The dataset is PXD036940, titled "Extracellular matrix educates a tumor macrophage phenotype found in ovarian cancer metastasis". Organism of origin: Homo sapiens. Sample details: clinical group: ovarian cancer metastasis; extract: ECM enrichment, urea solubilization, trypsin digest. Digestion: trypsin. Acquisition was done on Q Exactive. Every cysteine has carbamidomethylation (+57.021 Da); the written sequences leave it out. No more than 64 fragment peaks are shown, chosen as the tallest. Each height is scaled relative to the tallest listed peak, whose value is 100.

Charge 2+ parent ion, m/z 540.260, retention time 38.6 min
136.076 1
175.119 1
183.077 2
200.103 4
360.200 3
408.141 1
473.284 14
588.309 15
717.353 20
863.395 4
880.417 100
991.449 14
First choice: AQYEDIANR - almost certain, 99%
Mods: none
Theoretical neutral mass: 1078.5043 Da
Bond coverage: 6 of 8
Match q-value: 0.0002
Neutral mass: 1078.505 Da
Stretches of unproven order: A1-Q2, A7-N8
What each peak is:
880.417 → y7
717.353 → y6
588.309 → y5
473.284 → y4
991.449 → y8-NH3
200.103 → b2
863.395 → y7-NH3
360.200 → y3
183.077 → b2-NH3
408.141 → internal-YED
175.119 → y1
136.076 → immonium Y